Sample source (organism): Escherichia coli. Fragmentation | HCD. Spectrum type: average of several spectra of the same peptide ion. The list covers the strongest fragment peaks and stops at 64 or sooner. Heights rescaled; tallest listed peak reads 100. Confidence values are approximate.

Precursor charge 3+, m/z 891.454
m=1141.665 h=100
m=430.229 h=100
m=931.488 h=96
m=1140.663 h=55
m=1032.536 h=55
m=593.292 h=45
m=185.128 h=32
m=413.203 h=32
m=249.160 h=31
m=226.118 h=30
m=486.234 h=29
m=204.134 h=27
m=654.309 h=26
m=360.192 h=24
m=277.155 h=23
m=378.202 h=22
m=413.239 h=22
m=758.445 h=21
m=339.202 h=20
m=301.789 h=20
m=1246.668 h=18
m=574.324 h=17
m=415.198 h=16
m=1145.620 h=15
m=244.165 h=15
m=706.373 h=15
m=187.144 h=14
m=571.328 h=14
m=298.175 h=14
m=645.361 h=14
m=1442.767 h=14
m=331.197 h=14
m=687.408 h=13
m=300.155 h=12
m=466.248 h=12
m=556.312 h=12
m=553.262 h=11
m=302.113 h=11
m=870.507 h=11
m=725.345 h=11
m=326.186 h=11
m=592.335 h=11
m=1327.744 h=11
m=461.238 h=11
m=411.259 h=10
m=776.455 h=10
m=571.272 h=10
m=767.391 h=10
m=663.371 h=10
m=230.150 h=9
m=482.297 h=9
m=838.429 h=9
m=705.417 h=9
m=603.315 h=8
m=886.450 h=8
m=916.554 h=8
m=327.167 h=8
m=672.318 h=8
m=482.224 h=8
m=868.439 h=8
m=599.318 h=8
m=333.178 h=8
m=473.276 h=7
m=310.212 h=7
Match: IYTLTLAPS(+79.97)LDSATITPQIYPEGK
Assignment confidence: tentative, 50%
Other contenders: IYTLTLAPSLDS(+79.97)ATITPQIYPEGK (tentative, 45%)
These differ only in where the modification sits.
Protein: ATP-dependent 6-phosphofructokinase isozyme 2 (pfkB, P06999)
Location: 4-27
Protein's organism: Escherichia coli
Peak identities under the best match: 185.13 [int. LA], 204.13 [y2], 226.12 [int. PQ], 249.16 [a2], 277.16 [b2], 327.17 [int. TPQ], 333.18 [y3], 339.20 [int. PQI], 360.19 [b3-H2O], 378.20 [b3], 413.20 [y4-NH3], 413.24 [int. TITP], 430.23 [y4], 466.25 [y8++], 473.28 [b4-H2O], 574.32 [b5-H2O], 592.34 [b5], 593.29 [y5], 599.32 [int. PQIYP], 687.41 [b6-H2O], 705.42 [b6], 706.37 [y6], 758.45 [b7-H2O], 776.46 [b7], 931.49 [y8], 1032.54 [y9], 1145.62 [y10], 1246.67 [y11]